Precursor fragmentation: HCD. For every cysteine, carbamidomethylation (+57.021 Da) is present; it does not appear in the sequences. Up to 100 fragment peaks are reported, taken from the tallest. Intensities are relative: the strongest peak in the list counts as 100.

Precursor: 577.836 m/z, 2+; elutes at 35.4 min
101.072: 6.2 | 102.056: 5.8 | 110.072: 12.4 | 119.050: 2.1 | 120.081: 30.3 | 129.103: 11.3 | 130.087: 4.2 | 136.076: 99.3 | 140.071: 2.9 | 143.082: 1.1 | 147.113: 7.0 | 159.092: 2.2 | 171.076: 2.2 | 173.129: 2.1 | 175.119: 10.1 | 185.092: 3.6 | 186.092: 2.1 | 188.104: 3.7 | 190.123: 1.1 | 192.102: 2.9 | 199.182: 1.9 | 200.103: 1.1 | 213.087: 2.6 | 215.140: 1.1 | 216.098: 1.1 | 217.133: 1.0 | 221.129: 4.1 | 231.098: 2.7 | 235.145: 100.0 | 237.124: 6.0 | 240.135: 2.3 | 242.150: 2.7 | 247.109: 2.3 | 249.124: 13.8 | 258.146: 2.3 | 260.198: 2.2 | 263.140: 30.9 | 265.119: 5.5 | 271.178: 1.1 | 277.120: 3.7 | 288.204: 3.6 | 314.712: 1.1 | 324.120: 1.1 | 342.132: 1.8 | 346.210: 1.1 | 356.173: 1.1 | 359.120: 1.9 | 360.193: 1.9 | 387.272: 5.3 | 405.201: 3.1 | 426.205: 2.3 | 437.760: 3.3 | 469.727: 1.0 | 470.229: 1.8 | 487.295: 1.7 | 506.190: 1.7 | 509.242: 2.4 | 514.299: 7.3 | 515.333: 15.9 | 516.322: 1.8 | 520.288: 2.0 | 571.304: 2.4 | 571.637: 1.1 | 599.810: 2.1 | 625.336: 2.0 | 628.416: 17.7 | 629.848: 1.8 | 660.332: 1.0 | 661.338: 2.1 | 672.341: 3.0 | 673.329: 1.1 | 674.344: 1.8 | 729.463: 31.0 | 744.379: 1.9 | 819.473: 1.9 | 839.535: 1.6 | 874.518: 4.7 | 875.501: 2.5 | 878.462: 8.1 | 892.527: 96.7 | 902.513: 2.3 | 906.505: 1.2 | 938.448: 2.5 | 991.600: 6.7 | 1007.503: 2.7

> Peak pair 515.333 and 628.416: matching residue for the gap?
Difference 113.083, in line with leucine or isoleucine (L/I) (residue mass 113.084).

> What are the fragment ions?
{"175.119": "y1", "288.204": "y2", "387.272": "y3", "515.333": "y4", "628.416": "y5", "314.712": "y5²⁺", "729.463": "y6", "892.527": "y7", "991.600": "y8", "263.140": "b2", "426.205": "b3", "271.178": "y2-NH3", "874.518": "y7-H2O", "875.501": "y7-NH3", "437.760": "y7-H2O²⁺", "487.295": "y8-H2O²⁺", "509.242": "b4-H2O", "235.145": "a2", "215.140": "int TI", "237.124": "int YT-CO", "242.150": "int IQ", "247.109": "int YT-H2O", "265.119": "int YT", "101.072": "immonium Q", "136.076": "immonium Y"}

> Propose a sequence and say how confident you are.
{"YVYTIQVLR": 0.99}

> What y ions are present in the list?
y1, y2, y3, y4, y5, y6, y7 and y8.

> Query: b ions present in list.
b2 and b3.